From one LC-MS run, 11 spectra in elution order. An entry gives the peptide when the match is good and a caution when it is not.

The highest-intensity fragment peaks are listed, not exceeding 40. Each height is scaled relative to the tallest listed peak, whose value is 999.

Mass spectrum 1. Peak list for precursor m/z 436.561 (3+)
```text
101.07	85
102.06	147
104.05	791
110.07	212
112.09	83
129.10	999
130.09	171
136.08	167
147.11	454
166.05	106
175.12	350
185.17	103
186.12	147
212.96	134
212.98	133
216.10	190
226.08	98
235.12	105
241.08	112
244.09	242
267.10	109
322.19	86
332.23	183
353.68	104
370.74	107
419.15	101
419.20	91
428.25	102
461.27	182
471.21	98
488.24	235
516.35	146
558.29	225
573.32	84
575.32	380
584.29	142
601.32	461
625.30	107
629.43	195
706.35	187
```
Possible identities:
  KTEEIMNEGKK picked at isotope +1 (very high)
PTMs: none
Molecular formula: C54H95N15O20S
Order not shown by the fragments: K1-E4, G9-K10
Peak assignments: y1-H2O = 129.10, immonium M = 104.05, b5 = 601.32, y1 = 147.11, y5 = 575.32, int NE = 244.09, b4 = 488.24, y5-NH3 = 558.29, int NE-CO = 216.10, y6 = 706.35, y3 = 332.23, y4 = 461.27, y1-NH3 = 130.09, immonium E = 102.06, int GK = 186.12, b5-NH3 = 584.29, y6++ = 353.68, int NE-H2O = 226.08, b4-NH3 = 471.21, a5 = 573.32

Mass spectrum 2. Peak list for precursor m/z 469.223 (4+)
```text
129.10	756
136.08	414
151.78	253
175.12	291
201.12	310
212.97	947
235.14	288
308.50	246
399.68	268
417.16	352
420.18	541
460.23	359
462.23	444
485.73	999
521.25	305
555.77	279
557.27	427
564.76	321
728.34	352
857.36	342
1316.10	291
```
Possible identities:
  LRDGDSTSALEEHTEGR picked at isotope +1 (very high)
PTMs: none
Molecular formula: C74H121N25O32
Order not shown by the fragments: L1-D5, S6-T7, E12-H13, T14-G16
Peak assignments: y8++ = 485.73, y7-H2O++ = 420.18, y4 = 462.23, b5 = 557.27, y6 = 728.34, y7 = 857.36, y10++ = 564.76, y9++ = 521.25, y1 = 175.12, y10-H2O++ = 555.77

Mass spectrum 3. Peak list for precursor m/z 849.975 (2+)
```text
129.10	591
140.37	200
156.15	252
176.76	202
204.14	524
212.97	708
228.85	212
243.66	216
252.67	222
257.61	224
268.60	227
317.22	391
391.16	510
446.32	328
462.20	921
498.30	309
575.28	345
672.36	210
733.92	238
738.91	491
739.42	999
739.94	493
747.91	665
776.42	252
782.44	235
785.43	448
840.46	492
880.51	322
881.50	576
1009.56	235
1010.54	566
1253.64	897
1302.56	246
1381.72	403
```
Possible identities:
  IVREPWVEQ[Deamidated]DKLGK picked at isotope +1 (high)
PTMs: deamidation on Q9
Molecular formula: C77H124N20O23
Order not shown by the fragments: I1-E4, P5-V7, Q9-D10
Peak assignments: b10 = 1253.64, b12++ = 747.91, y1-H2O = 129.10, y2 = 204.14, parent-H2O++ = 840.46, b12-H2O++ = 738.91, b11 = 1381.72, y3 = 317.22, b7 = 880.51, b4 = 498.30, b13++ = 776.42, b8 = 1009.56, y6-NH3 = 672.36

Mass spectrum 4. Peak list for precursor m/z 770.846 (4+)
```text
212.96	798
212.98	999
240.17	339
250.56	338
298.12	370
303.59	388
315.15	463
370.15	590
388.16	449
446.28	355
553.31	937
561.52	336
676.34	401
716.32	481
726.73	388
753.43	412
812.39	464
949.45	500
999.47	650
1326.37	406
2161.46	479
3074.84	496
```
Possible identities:
  NSWQEGDTYTC[Propionamide]VVM[Oxidation]HEALHNHYTQK picked at isotope +2 (low)
Peak assignments: y16++ = 999.47, b3-H2O = 370.15, y13++ = 812.39, b3 = 388.16, y5 = 676.34

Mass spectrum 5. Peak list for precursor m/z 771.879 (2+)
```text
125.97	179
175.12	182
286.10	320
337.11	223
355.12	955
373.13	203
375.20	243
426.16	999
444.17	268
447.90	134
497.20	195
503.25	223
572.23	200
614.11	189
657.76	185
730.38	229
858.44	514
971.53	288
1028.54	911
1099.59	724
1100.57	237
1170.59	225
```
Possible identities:
  [Formyl]-EQSAAGLQNLGAAER (high)
PTMs: formylation on the N-terminus
Molecular formula: C62H103N21O25
Order not shown by the fragments: E1-Q2, N9-L10, G11-A12, A13-E14
Peak assignments: b4-H2O = 426.16, b3-H2O = 355.12, y10 = 1028.54, y11 = 1099.59, y8 = 858.44, b2 = 286.10, y9 = 971.53, b4 = 444.17, y3 = 375.20, y7 = 730.38, y5 = 503.25, b3 = 373.13, b6 = 572.23, b5-H2O = 497.20, y1 = 175.12

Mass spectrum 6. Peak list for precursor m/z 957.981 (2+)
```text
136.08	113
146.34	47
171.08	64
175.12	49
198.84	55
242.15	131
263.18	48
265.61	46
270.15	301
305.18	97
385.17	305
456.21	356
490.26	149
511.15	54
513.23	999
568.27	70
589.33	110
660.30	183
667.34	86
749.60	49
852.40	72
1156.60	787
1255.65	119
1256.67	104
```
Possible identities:
  [Formyl]-AAVDAGFVPNDLQVGQTGK (high)
PTMs: formylation on the N-terminus
Molecular formula: C83H131N23O29
Order not shown by the fragments: A1-A2, P9-Q13, G15-Q16, T17-K19
Peak assignments: b6 = 513.23, y11 = 1156.60, b5 = 456.21, b4 = 385.17, b3 = 270.15, b7 = 660.30, y5 = 490.26, a3 = 242.15, y12 = 1255.65, y6 = 589.33, y3 = 305.18, int PNDLQV = 667.34, int PNDLQ = 568.27, b2 = 171.08

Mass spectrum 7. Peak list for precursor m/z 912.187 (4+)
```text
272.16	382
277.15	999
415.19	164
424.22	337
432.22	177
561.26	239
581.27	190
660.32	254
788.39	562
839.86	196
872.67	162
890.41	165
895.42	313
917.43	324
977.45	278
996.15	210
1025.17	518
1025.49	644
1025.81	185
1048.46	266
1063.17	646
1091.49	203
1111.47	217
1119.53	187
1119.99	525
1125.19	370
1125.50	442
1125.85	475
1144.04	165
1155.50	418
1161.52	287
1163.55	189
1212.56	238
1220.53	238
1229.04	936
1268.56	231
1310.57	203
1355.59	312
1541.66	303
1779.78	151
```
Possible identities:
  SALWDSGLDYLHGTGHGVGSFLNVHEGPC[Propionamide]GISYK picked at isotope +1 (low)
Peak assignments: y30+++ = 1063.17, b3 = 272.16, y31+++ = 1125.19, b26+++ = 917.43, y8 = 895.42, y10 = 1161.52, y23++ = 1212.56, y10++ = 581.27, y22++ = 1144.04, int LWD = 415.19

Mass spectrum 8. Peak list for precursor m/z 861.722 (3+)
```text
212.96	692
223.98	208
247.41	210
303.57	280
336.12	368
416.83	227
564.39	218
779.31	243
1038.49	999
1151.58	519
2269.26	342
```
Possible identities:
  SLSNEPPSETMEEIEHTC[Propionamide]PQPR picked at isotope +1 (low)
Peak assignments: y8 = 1038.49, y9 = 1151.58

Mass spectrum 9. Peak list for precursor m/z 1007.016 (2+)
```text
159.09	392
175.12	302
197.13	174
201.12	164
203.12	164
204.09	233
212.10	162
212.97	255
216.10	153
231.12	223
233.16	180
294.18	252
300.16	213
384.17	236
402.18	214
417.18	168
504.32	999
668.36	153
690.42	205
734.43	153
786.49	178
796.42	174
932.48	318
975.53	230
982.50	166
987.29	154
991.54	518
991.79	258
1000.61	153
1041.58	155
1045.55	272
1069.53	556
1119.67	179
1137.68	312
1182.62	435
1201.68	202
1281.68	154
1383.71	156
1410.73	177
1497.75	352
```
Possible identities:
  WSQLSEVLSWQFSSVTK picked at isotope +1 (very high)
PTMs: none
Molecular formula: C93H138N22O28
Order not shown by the fragments: W1-Q3, F12-K17
Peak assignments: y9 = 1069.53, y10 = 1182.62, immonium W = 159.09, y13 = 1497.75, b3-H2O = 384.17, b3 = 402.18, y12 = 1410.73, y7 = 796.42, y8 = 982.50, y11 = 1281.68, y6 = 668.36

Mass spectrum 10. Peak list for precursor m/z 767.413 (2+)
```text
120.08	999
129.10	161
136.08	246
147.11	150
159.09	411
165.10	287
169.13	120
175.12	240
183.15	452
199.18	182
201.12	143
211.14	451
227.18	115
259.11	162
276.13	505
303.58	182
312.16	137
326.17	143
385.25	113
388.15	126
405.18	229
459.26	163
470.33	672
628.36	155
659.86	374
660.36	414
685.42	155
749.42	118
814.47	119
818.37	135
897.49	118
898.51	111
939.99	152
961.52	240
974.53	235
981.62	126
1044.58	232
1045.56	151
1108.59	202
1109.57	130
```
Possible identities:
  VDPLFM[Oxidation]ELLNGIR picked at isotope +1 (very high)
PTMs: oxidation on M6
Molecular formula: C69H113N17O20S
Order not shown by the fragments: V1-D2, N10-I12
Peak assignments: immonium F = 120.08, y11++ isotope = 660.36, y11++ = 659.86, y1 = 175.12, y8 = 961.52, y9-CH4SO = 1044.58, y9 = 1108.59, y4 = 459.26, y6 = 685.42, int DPL = 326.17, b3 = 312.16, y7 = 814.47

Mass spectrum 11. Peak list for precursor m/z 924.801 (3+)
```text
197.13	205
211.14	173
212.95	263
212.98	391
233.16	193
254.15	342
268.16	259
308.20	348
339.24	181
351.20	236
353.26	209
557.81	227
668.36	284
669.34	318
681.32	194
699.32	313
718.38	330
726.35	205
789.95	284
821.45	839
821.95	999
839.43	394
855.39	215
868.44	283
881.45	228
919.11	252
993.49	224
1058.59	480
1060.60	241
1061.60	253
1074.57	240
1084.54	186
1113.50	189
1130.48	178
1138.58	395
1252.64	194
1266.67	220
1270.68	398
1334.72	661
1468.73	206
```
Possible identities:
  EADLNGVTDSQPPLPVGLLELM[Oxidation]DGFK picked at isotope +1 (high)
PTMs: oxidation on M22
Molecular formula: C122H195N29O42S
Order not shown by the fragments: A2-V7, T8-Q11, P12-V16, G17-L19, L21-D23, G24-K26
Peak assignments: y15++ isotope = 821.95, y15++ = 821.45, y10 = 1138.58, int PPL = 308.20, int PVG = 254.15, b7 = 699.32, y3 = 351.20, y25+++ = 881.45, y7 = 855.39, y6 = 726.35, b7-H2O = 681.32

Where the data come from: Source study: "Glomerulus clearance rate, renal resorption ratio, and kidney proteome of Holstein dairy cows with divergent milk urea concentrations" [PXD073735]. Sampled organism(s): Bos taurus. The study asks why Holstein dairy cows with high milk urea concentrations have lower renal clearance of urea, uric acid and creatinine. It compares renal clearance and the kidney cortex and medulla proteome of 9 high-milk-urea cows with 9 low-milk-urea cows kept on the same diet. The sample: strain: German Holstein; material: kidney cortex and medulla; medium: total mixed ration, 15% crude protein. Proteins were subjected to digestion with trypsin. The measurements were made on Q Exactive HF.